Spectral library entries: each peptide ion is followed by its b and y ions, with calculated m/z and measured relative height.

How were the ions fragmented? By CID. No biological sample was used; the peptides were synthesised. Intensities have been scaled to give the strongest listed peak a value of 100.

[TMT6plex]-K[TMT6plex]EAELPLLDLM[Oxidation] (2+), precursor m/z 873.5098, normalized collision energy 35
507.248 1 y4
515.321 5 b5²⁺
563.847 4 b6²⁺
587.428 1 b1
620.332 14 y5
676.931 10 b8²⁺
716.471 3 b2
717.385 10 y6
734.445 100 b9²⁺
787.508 1 b3
790.987 36 b10²⁺
830.469 3 y7
916.550 8 b4
1029.635 22 b5
1030.549 7 y9
1239.771 5 b7
1352.855 4 b8
1467.882 2 b9

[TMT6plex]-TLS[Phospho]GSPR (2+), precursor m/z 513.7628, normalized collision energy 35
175.119 23 y1
208.616 2 y4²⁺
272.172 100 y2
331.218 4 b1
348.657 2 y6²⁺
359.204 44 y3
416.225 6 y4
444.302 8 b2
583.224 3 y5
611.300 3 b3
668.322 15 b4
696.308 3 y6
755.354 13 b5
852.407 8 b6

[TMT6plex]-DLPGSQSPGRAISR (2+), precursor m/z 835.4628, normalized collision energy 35
345.197 7 b1
458.281 4 b2
558.299 3 y11²⁺
606.826 4 y12²⁺
648.349 2 b11²⁺
659.395 1 y6
663.368 100 y13²⁺
699.387 1 b5
704.891 3 b12²⁺
748.407 4 b13²⁺
756.448 5 y7
914.478 1 b7
1212.644 2 y12
1295.691 1 b11
1325.728 2 y13
1495.807 2 b13

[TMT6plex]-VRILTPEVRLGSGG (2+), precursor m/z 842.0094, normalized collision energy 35
329.239 3 b1
390.198 2 y5
485.340 7 b2
486.759 1 y10²⁺
519.829 6 b7²⁺
546.299 3 y6
569.363 2 b8²⁺
598.424 3 b3
645.368 100 y7
647.414 16 b9²⁺
677.894 5 y13²⁺
703.956 4 b10²⁺
711.508 7 b4
732.467 4 b11²⁺
774.410 2 y8
775.983 4 b12²⁺
804.493 25 b13²⁺
812.556 16 b5
871.463 12 y9
909.608 2 b6
972.511 6 y10
1038.651 76 b7
1085.595 10 y11
1137.719 4 b8
1198.679 14 y12

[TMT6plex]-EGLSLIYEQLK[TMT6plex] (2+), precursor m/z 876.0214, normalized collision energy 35
359.213 15 b1
376.276 37 y1
416.234 13 b2
489.360 21 y2
511.808 1 y6²⁺
529.318 32 b3
616.350 36 b4
617.418 31 y3
668.408 1 y9²⁺
729.434 54 b5
746.461 32 y4
842.518 81 b6
909.524 100 y5
1005.582 30 b7
1022.608 50 y6
1134.624 40 b8
1135.692 21 y7
1222.724 46 y8
1262.683 27 b9
1335.808 8 y9
1375.767 21 b10
1392.830 32 y10

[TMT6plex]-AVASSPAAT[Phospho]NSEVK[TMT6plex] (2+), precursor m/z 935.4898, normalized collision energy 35
301.207 17 b1
376.276 44 y1
400.276 36 b2
471.313 43 b3
475.344 37 y2
558.345 32 b4
564.779 5 y8²⁺
604.387 12 y3
613.305 2 y9²⁺
645.377 89 b5
656.821 2 y10²⁺
691.419 22 y4
742.430 10 b6
785.390 4 y13²⁺
805.462 100 y5
813.467 35 b7
884.504 29 b8
986.476 6 y6
1057.513 10 y7
1065.518 3 b9
1128.550 36 y8
1179.561 6 b10
1225.603 59 y9
1266.593 2 b11
1312.635 15 y10
1395.635 10 b12
1399.667 14 y11
1470.704 15 y12
1494.704 21 b13
1569.772 5 y13

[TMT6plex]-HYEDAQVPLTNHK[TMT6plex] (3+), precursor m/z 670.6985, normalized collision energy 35
257.171 6 y2²⁺
265.650 1 b2²⁺
314.192 3 y3²⁺
330.171 2 b3²⁺
364.716 11 y4²⁺
367.229 4 b1
376.276 20 y1
387.685 18 b4²⁺
421.258 3 y5²⁺
423.203 22 b5²⁺
469.785 100 y6²⁺
487.232 59 b6²⁺
513.335 20 y2
519.319 9 y7²⁺
530.292 5 b2
536.767 28 b7²⁺
583.348 9 y8²⁺
585.293 4 b8²⁺
618.867 25 y9²⁺
627.378 21 y3
641.835 3 b9²⁺
659.335 16 b3
692.359 2 b10²⁺
728.425 14 y4
740.901 5 y11²⁺
749.380 2 b11²⁺
774.362 20 b4
817.910 6 b12²⁺
822.433 8 y12²⁺
841.509 8 y5
845.399 15 b5
938.562 73 y6
973.458 26 b6
1037.630 2 y7
1072.526 52 b7
1282.663 3 b9
1497.754 1 b11

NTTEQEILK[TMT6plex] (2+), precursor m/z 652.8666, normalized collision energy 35
216.098 5 b2
317.146 2 b3
376.276 100 y1
430.276 2 y5²⁺
446.188 7 b4
489.360 98 y2
494.797 2 y6²⁺
545.321 19 y7²⁺
574.247 12 b5
595.845 8 y8²⁺
602.444 41 y3
703.289 19 b6
731.486 20 y4
816.373 42 b7
859.545 25 y5
929.457 33 b8
988.588 10 y6
1089.635 6 y7

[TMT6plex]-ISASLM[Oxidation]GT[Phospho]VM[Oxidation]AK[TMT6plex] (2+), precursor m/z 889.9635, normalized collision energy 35
343.254 15 b1
376.276 19 y1
430.286 10 b2
447.313 10 y2
501.323 8 b3
539.747 2 y7²⁺
588.355 13 b4
594.348 23 y3
639.805 1 y9²⁺
675.324 4 y10²⁺
693.417 47 y4
701.440 48 b5
718.840 7 y11²⁺
848.475 100 b6
874.431 5 y5
905.496 3 b7
931.452 17 y6
1078.488 10 y7
1086.510 3 b8
1185.579 5 b9
1191.572 6 y8
1278.604 7 y9
1332.614 6 b10
1349.641 2 y10
1403.651 10 b11
1436.673 13 y11

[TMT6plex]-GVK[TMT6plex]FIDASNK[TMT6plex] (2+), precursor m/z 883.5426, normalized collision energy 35
376.276 7 y1
386.260 2 b2
490.319 5 y2
559.852 11 b6²⁺
577.351 6 y3
648.388 90 y4
690.916 6 y8²⁺
695.908 2 b9²⁺
740.450 6 y9²⁺
743.518 13 b3
763.415 14 y5
876.499 3 y6
890.586 6 b4
1003.670 10 b5
1023.567 11 y7
1118.697 100 b6
1189.734 5 b7
1276.767 3 b8
1380.825 6 y8
1390.809 6 b9